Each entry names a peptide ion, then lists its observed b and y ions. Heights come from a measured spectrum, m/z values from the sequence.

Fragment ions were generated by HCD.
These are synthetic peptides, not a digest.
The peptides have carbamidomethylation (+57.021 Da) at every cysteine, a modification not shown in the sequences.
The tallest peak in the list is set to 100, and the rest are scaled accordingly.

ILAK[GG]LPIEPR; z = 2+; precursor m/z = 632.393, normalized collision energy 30
<pre>
• 175.119=2 [y1]
• 227.175=19 [b2]
• 272.172=26 [y2]
• 298.213=3 [b3]
• 401.214=4 [y3]
• 483.790=7 [y7++]
• 514.298=2 [y4]
• 519.309=23 [y8++]
• 540.350=17 [b4]
• 575.851=11 [y9++]
• 611.351=100 [y5]
• 653.434=21 [b5]
• 724.435=49 [y6]
• 966.573=17 [y7]
• 992.614=3 [b8]
• 1037.610=42 [y8]
• 1150.694=3 [y9]
</pre>

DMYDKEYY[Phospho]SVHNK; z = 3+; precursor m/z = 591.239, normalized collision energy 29
<pre>
• 147.113=5 [y1]
• 247.075=16 [b2]
• 261.156=16 [y2]
• 292.661=1 [y5++]
• 398.215=15 [y3]
• 410.138=2 [b3]
• 414.176=3 [y6++]
• 495.708=5 [y7++]
• 497.283=4 [y4]
• 560.229=3 [y8++]
• 584.315=13 [y5]
• 624.276=27 [y9++]
• 681.790=32 [y10++]
• 756.281=1 [b11++]
• 763.322=100 [y11++]
• 782.303=5 [b6]
• 827.345=13 [y6]
• 828.842=4 [y12++]
• 945.366=3 [b7]
• 990.408=12 [y7]
• 1119.451=6 [y8]
• 1247.546=1 [y9]
</pre>

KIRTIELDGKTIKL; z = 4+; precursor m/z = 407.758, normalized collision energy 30
<pre>
• 132.102=56 [y1]
• 187.144=19 [y3++]
• 242.186=22 [b2]
• 260.197=81 [y2]
• 306.713=11 [b5++]
• 330.226=100 [y6++]
• 371.235=25 [b6++]
• 373.281=14 [y3]
• 387.740=8 [y7++]
• 427.777=19 [b7++]
• 444.282=8 [y8++]
• 462.949=8 [y12+++]
• 474.329=58 [y4]
• 485.290=47 [b8++]
• 500.643=39 [y13+++]
• 513.801=8 [b9++]
• 577.848=11 [b10++]
• 612.419=8 [b5]
• 628.372=22 [b11++]
• 684.914=11 [b12++]
• 693.919=17 [y12++]
• 741.462=22 [b6]
• 774.472=14 [y7]
• 1026.594=8 [b9]
</pre>

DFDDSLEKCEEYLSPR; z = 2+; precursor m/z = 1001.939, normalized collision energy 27
<pre>
• 175.119=6 [y1]
• 263.103=20 [b2]
• 272.172=43 [y2]
• 359.204=64 [y3]
• 378.130=17 [b3]
• 472.288=20 [y4]
• 493.157=19 [b4]
• 580.189=30 [b5]
• 635.351=40 [y5]
• 655.806=9 [y10++]
• 693.273=20 [b6]
• 712.348=14 [y11++]
• 755.864=87 [y12++]
• 764.394=29 [y6]
• 813.377=60 [y13++]
• 822.315=20 [b7]
• 870.891=31 [y14++]
• 893.436=26 [y7]
• 944.425=59 [y15++]
• 950.410=8 [b8]
• 1053.467=100 [y8]
• 1110.441=8 [b9]
• 1181.562=73 [y9]
• 1239.483=8 [b10]
• 1310.604=55 [y10]
• 1368.526=14 [b11]
• 1423.689=16 [y11]
• 1510.721=8 [y12]
• 1531.589=5 [b12]
• 1644.673=8 [b13]
• 1731.705=6 [b14]
</pre>

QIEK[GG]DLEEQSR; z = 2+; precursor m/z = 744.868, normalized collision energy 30
<pre>
• 175.119=7 [y1]
• 242.150=13 [b2]
• 262.151=18 [y2]
• 371.193=6 [b3]
• 390.210=23 [y3]
• 519.252=42 [y4]
• 559.775=26 [y8++]
• 613.330=1 [b4]
• 624.297=15 [y9++]
• 648.295=49 [y5]
• 680.839=4 [y10++]
• 728.357=3 [b5]
• 761.379=52 [y6]
• 876.406=100 [y7]
• 970.484=2 [b7]
• 1118.544=32 [y8]
• 1247.586=50 [y9]
• 1360.670=2 [y10]
</pre>